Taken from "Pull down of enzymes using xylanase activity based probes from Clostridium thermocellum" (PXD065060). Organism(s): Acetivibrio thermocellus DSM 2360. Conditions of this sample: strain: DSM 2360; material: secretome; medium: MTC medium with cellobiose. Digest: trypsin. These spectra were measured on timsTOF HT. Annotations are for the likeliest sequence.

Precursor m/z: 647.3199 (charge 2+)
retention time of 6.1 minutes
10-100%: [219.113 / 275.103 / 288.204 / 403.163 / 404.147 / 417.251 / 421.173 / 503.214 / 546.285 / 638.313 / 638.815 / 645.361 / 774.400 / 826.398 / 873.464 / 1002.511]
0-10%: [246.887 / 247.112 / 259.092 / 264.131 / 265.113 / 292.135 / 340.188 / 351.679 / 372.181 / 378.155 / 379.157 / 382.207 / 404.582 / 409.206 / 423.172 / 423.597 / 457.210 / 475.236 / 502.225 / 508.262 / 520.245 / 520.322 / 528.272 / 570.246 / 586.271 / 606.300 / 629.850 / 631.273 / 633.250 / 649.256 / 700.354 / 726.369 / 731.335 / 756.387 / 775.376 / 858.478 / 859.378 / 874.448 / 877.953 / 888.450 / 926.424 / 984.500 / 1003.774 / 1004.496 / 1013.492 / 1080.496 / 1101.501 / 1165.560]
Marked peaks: y2 at 288.204; y3 at 417.251; y4 at 546.285; y5 at 645.361; y6 at 774.400; y7 at 873.464; y8 at 1002.511; y9 at 1165.560; b2 at 292.135; b3 at 421.173; b4 at 520.245; y4-H2O at 528.272; y6-H2O at 756.387; y8-H2O at 984.500; b2-NH3 at 275.103; b3-H2O at 403.163; b3-NH3 at 404.147; b4-H2O at 502.225; b4-NH3 at 503.214; b5-H2O at 631.273; b6-NH3 at 731.335; b7-H2O at 859.378; b9-H2O at 1101.501; a2 at 264.131; parent-H2O++ at 638.313; parent-NH3++ at 638.815; internal EE at 259.092
Putative IDs:
1) QYEVEVEEIR, probability 99%
Molecular formula: C56H88N14O21
Calculated mass: 1292.6248 Da
Precursor error: +0.3 ppm
Matched intensity: 74%
Backbone bonds with an ion: 8 of 9
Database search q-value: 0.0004
Protein's organism: Acetivibrio thermocellus
Observed mass: 1292.625 Da